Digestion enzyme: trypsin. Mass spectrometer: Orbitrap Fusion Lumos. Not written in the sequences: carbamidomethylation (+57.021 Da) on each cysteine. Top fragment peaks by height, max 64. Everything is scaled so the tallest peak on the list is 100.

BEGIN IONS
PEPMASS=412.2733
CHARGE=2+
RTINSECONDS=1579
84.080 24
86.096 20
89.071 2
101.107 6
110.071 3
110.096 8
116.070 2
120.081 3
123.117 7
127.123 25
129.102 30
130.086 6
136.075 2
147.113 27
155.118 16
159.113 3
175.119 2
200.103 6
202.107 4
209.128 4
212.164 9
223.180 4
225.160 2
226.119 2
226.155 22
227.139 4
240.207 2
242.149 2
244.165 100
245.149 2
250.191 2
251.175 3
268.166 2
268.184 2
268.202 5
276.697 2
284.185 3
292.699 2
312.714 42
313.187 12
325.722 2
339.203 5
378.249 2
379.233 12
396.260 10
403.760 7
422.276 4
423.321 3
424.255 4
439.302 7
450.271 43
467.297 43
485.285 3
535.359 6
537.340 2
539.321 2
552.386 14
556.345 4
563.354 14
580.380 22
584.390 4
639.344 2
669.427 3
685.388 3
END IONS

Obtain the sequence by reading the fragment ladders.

The precursor ion at m/z 412.2733 carries charge 2+, so its neutral mass is 822.532 Da.

y ions in order from the C-terminus, measured from water plus a proton (19.018):
y1 147.113: +128.095 = K
y2 244.165: +97.052 = P
y ion 556.345: +312.180 = an unread stretch
y ion 669.427: +113.082 = L/I
Final y -> MH+: 154.11 = K with the terminal +26.02

b series from the N-terminal end, starting value H+ (1.007):
b1 155.118: +154.111 = K with the terminal +26.02
b2 268.202: +113.084 = L/I
b3 396.260: +128.058 = Q
b4 467.297: +71.037 = A
b5 580.380: +113.083 = L/I
Difference between MH+ less water and the last b ion: 225.15 = a gap that may be K + P (this step gives no order)

The peptide in the match is (+26.02)-KLQAIPK, at 822.533 Da by calculation. The ladders do not distinguish L from I.

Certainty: good
Peaks accounted for: 244.165 y2, 467.297 b4, 450.271 b4-NH3, 129.102 y1-H2O, 147.113 y1, 127.123 a1, 84.080 imm(K-NH3), 226.155 y2-H2O, 580.380 b5, 86.096 imm(L/I), 155.118 b1, 563.354 b5-NH3, 552.386 a5, 379.233 b3-NH3, 313.187 int(LQA), 396.260 b3, 439.302 a4, 403.760 precursor-NH3²⁺, 130.086 y1-NH3, 101.107 imm(K), 200.103 int(QA), 268.202 b2, 227.139 y2-NH3, 556.345 y5, 669.427 y6, 251.175 b2-NH3, 240.207 a2, 250.191 b2-H2O, 378.249 b3-H2O, 242.149 int(LQ), 539.321 y5-NH3